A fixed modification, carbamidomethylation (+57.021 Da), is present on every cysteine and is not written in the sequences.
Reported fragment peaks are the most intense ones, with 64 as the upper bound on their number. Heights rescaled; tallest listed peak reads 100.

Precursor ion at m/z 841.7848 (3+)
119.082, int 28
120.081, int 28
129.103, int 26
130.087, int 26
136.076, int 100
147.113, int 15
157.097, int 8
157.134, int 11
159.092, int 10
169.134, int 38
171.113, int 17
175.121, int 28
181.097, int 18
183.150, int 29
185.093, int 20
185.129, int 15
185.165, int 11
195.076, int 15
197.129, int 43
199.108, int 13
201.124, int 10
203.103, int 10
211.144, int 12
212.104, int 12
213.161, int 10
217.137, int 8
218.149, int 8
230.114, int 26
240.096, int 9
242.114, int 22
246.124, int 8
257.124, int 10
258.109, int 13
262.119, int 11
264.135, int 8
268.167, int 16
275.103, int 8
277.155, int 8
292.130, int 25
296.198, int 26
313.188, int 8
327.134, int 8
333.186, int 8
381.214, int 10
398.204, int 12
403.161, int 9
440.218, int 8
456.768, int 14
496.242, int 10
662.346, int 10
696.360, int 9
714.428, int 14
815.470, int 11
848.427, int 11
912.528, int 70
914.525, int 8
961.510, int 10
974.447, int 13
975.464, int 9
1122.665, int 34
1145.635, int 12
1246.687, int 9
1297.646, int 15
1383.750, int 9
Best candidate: TQPVVLGTASADHTALLWSIETGR, probability 0.90
Modifications: none
Monoisotopic mass: 2522.3129 Da
Explained intensity: 13%
Cleavages seen: 9 of 23
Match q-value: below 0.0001
Neutral mass: 2522.333 Da
Order not fixed by the main ion series: T1-Q2, P3-D12, A15-L16, S19-E21, T22-G23
Annotation: 175.121 -> y1+ +R, 333.186 -> y3+ +TG, 662.346 -> y6+ +SIE, 848.427 -> y7+ +W, 961.510 -> y8+ +L, 1145.635 -> y10+ +AL, 1246.687 -> y11+ +T, 1383.750 -> y12+ +H, 230.114 -> b2+ +TQ, 212.104 -> b2-H2O+, 159.092 -> imm. W
Likely interfering peptide: LAQQYYLVYQEPIPTAQLVQR, charge 3, m/z 841.12; its peaks: 185.129 -> b2+, 313.188 -> b3+, 714.428 -> y6+, 815.470 -> y7+, 912.528 -> y8+, 1122.665 -> y10+

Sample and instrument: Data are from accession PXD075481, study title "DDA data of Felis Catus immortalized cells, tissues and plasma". The sample under study is from Felis catus. Digested with trypsin. The peptide ions were fragmented by HCD; the mass spectrometer was Q Exactive HF.